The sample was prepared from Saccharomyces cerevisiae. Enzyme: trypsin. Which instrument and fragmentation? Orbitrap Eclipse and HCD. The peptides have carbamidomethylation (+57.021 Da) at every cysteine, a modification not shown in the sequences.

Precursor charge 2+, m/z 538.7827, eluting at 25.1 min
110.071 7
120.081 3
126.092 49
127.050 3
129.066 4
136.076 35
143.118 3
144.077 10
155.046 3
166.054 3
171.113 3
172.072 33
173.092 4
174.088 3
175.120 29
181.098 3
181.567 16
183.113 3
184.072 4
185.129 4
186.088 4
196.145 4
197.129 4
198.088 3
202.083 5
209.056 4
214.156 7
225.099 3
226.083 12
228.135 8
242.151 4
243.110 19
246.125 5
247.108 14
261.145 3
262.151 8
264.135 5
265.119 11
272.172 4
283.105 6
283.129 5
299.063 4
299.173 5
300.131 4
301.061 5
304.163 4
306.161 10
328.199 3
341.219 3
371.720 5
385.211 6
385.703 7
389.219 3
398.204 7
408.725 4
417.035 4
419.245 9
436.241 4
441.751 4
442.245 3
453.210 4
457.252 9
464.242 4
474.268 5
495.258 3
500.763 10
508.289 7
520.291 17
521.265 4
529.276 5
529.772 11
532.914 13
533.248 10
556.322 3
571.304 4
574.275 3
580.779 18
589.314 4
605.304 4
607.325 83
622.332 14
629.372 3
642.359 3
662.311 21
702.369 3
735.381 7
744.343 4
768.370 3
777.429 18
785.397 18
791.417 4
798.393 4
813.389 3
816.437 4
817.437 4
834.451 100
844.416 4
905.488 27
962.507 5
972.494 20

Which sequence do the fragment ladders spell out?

Taking the precursor at m/z 538.7827 with its charge of 2+, we get a neutral mass of 1075.551 Da.

y series, C-terminal residue first, counted from water plus a proton (19.018):
y1 175.120: +156.102 = R
y2 306.161: +131.041 = M
y3 419.245: +113.084 = L/I
y4 520.291: +101.046 = T
y5 607.325: +87.034 = S
y(n) 777.429: +170.104 = a gap (could be A + V, or G + L/I, in either order)
y(n) 834.451: +57.022 = G
y(n) 905.488: +71.037 = A
y(n) 962.507: +57.019 = G
What remains between the final y ion and the whole peptide (MH+)? 114.05 = N

Here is the b series, read from the N-terminus and starting from a proton (1.007):
b2 172.072: +171.065 = a gap (could be G + N, in either order)
b3 243.110: +71.038 = A
b4 300.131: +57.021 = G

Combined: NGAG[170.104 Da]STLMR. These steps give only the mass of each gap. Leu and Ile weigh the same, so both are written L.

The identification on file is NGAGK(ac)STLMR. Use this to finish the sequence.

170.104: K(ac), 170.106 by calculation
The peptide's calculated mass is 1075.544 Da.

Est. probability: 99%
Ion assignments: 175.120 y1; 306.161 y2; 419.245 y3; 520.291 y4; 607.325 y5; 304.163 y5++; 777.429 y6; 389.219 y6++; 834.451 y7; 905.488 y8; 962.507 y9; 172.072 b2; 243.110 b3; 300.131 b4; 589.314 y5-H2O; 816.437 y7-H2O; 408.725 y7-H2O++; 155.046 b2-NH3; 225.099 b3-H2O; 226.083 b3-NH3; 283.105 b4-NH3; 453.210 b5-NH3; 144.077 a2; 529.772 precursor-H2O++; 129.066 internal GA; 186.088 internal GAG; 228.135 internal GK(ac); 299.173 internal AGK(ac); 126.092 Imm-K(ac)-NH3; 143.118 Imm-K(ac)